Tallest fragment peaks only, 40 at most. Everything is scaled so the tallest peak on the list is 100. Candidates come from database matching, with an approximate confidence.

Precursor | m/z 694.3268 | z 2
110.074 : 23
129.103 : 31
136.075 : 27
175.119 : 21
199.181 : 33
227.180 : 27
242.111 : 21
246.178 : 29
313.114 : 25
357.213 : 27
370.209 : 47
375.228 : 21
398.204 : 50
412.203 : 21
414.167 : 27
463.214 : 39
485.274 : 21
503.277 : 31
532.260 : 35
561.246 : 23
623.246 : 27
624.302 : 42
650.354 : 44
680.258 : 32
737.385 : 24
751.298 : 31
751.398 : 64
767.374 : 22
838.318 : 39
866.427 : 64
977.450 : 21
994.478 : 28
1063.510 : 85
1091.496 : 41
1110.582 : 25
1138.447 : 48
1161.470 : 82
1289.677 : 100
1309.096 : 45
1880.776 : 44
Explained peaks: y(2) +VK = 246.178 | y(3) +E = 375.228 | y(4) +Q = 503.277 | y(5) +F = 650.354 | y(6) +T = 751.398 | y(7) +D = 866.427 | y(8) +Q = 994.478 | y(9) +S[+79.9663] = 1161.470 | y(1)-H2O = 129.103 | y(3)-H2O = 357.213 | y(4)-H2O = 485.274 | y(8)-NH3 = 977.450 | y(9)-H3PO4 = 1063.510 | y(9)-H3PO4²⁺ = 532.260 | a(2) = 199.181
Leading candidate: LLS[+79.9663]QDTFQEVK
Estimated confidence: 99%
Could also be: -
Modifications: phosphorylation on S3; Theoretical neutral mass: 1386.6432 Da; Mass error: -3.0 ppm; Matched intensity: 41%; Bonds covered: 8 of 10; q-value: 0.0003; Observed mass: 1386.639 Da; Order not fixed by the main ion series: V10-K11

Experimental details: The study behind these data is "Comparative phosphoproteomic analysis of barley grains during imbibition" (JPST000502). Recorded for this sample: organism: Hordeum vulgare; strain: Golden Promise; material: embryo; extract: phosphopeptide enrichment (HAMMOC, titania). The sample was digested using trypsin. The instrument used was TripleTOF 5600.